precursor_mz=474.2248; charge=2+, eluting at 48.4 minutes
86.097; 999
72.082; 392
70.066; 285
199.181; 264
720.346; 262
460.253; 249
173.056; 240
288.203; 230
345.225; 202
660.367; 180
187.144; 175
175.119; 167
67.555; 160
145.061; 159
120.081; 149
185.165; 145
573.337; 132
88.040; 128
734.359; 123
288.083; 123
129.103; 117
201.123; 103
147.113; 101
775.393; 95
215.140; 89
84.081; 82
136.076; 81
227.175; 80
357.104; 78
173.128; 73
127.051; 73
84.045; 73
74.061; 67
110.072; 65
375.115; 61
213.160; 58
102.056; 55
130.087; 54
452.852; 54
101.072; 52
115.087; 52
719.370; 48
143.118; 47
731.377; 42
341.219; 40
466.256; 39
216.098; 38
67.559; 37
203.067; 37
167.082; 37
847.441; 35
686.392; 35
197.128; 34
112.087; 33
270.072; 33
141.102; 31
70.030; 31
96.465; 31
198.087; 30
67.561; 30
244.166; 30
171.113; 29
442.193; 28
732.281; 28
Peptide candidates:
#1 N[+0.9840]GDSLDGLR, almost certain, 98%
Modifications: deamidation on N1 | Formula: C37H62N12O17 | Monoisotopic mass: 946.4356 Da | Error: -0.6 ppm | Bonds covered: 7 of 8 | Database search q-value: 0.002 | Precursor neutral mass: 946.435 Da
Fragment matches: 175.119 y1 | 288.203 y2 | 345.225 y3 | 460.253 y4 | 573.337 y5 | 660.367 y6 | 775.393 y7 | 173.056 b2 | 288.083 b3 | 375.115 b4 | 270.072 b3-H2O | 357.104 b4-H2O | 88.040 a1 | 145.061 a2 | 143.118 int(GL-CO) | 171.113 int(GL) | 173.128 int(SL-CO) | 201.123 int(SL) | 203.067 int(DS) | 86.097 immonium L/I | 112.087 immonium R-NH3

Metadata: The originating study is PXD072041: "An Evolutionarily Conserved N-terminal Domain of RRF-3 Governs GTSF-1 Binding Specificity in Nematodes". Organisms in this study: Caenorhabditis briggsae and Pristionchus pacificus. Experimental condition: material: whole animals (gravid adults); genotype: wild type; treatment: IgG control (rabbit IgG); time: adult; extract: immunoprecipitation. The protein sample was treated with trypsin for digestion. These are HCD spectra acquired on Q Exactive Plus.